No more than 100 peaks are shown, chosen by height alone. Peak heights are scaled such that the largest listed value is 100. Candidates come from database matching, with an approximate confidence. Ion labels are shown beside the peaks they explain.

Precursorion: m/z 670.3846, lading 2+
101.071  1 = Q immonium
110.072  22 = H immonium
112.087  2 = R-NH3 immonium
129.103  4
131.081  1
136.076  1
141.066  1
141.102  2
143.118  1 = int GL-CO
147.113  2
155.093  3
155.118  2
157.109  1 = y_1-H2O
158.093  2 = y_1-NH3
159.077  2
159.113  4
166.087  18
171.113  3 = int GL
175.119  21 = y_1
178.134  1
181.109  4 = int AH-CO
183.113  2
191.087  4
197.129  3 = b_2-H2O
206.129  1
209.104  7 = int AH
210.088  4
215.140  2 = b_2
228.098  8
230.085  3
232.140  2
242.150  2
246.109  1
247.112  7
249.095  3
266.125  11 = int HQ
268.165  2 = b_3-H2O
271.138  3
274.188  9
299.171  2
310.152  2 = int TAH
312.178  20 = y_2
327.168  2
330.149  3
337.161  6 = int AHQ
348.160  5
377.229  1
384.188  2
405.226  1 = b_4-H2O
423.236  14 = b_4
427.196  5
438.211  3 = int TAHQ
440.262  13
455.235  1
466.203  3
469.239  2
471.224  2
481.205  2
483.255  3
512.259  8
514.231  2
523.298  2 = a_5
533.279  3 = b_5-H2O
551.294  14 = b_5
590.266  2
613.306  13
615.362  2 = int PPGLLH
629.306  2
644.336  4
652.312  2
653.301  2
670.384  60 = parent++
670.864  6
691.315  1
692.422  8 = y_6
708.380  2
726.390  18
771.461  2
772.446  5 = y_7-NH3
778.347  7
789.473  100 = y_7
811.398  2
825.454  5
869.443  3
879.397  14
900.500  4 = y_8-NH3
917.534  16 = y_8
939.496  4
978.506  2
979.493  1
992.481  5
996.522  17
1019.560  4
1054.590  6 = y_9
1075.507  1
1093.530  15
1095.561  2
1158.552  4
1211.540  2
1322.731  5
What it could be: {"LTAHQPPGLLHR": "near certain, 99%"}
Formula: C60H98N20O15
Monoisotopic mass: 1338.7521 Da
Mass error: +1.9 ppm
Intensity explained: 54%
Bond coverage: 7 of 11

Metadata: Species of origin: Streptomyces rimosus subsp. rimosus. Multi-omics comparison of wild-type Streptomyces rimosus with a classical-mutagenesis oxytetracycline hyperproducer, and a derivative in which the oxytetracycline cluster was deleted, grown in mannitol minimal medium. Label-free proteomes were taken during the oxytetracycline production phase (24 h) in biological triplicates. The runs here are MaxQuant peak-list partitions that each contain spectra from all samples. Sample details: material: cells. Digest: trypsin. Data acquired on Q Exactive HF. Peaks come from MaxQuant's processed lists, in which most multiply charged fragments are given as 1+.